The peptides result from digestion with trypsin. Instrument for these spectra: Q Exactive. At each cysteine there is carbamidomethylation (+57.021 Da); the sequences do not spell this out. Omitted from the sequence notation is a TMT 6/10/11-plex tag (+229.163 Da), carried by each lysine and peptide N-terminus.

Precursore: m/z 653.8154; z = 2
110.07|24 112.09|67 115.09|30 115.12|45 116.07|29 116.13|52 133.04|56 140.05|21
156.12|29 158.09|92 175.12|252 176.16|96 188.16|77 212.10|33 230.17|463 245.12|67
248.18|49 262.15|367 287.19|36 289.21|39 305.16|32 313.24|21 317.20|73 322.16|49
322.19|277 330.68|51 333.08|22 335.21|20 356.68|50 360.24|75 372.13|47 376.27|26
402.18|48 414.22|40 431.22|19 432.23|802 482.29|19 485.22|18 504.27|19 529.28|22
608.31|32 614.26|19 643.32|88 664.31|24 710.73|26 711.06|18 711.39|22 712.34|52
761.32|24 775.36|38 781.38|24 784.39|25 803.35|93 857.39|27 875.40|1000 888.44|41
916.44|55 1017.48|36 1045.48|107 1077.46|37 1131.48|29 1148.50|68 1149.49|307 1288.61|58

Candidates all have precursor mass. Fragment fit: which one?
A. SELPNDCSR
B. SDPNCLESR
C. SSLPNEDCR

The answer is B.

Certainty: 0.99
Annotated peaks: y1 175.12 | y2 262.15 | y4 504.27 | y5 664.31 | y7 875.40 | b1 317.20 | b2 432.23 | b3 529.28 | b4 643.32 | b5 803.35 | b6 916.44 | b7 1045.48 | y1-NH3 158.09 | y2-NH3 245.12 | y6-NH3 761.32 | y7-H2O 857.39 | b2-H2O 414.22 | a1 289.21 | a5 775.36 | a6 888.44 | a7 1017.48 | PN internal 212.10 | PNC internal 372.13 | PNCL internal 485.22 | PNCLE internal 614.26 | Imm-R-NH3 112.09 | Imm-C(cam) 133.04 | cleaved tag 230.17